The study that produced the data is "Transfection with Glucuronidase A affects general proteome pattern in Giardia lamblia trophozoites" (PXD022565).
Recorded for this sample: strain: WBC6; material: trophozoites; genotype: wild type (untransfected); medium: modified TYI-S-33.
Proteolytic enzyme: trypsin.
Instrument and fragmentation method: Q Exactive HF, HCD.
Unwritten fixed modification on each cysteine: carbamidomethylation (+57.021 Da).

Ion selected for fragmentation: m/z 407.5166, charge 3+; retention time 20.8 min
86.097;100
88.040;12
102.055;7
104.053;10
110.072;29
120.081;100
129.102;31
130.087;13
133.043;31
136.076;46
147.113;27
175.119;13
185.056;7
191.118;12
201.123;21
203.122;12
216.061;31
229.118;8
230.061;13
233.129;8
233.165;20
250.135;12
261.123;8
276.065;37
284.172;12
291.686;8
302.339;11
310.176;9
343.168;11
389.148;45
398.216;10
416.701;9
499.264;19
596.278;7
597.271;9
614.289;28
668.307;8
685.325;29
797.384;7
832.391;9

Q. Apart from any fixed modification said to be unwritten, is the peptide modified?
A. No modification to report.

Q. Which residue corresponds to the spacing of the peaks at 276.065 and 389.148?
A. Here the gap is 113.083, a match for leucine or isoleucine (L/I) with its residue mass of 113.084.

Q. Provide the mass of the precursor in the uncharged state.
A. Result 1219.528 Da; calc: (m/z − 1.00728) × 3.

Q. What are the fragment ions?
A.
immonium L/I	86.097
immonium D	88.040
immonium H	110.072
immonium F	120.081
y1-H2O	129.102
y1-NH3	130.087
a1	133.043
y1	147.113
int. DL-CO	201.123
int. DL	229.118
y4++	250.135
b2	276.065
y2	284.172
y6++	343.168
b3	389.148
y3	398.216
y7++	416.701
y4	499.264
y5-H2O	596.278
y5	614.289
y6-NH3	668.307
y6	685.325
y7	832.391

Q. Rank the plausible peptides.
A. CDLFADTNHK (very high)

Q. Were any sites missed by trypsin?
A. None were missed.

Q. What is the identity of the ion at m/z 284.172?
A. Peak m/z 284.172 -> y2: the last 2 residues (HK), charge 1+.

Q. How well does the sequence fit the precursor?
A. Error -1.0 ppm vs. calculated m/z 407.5170.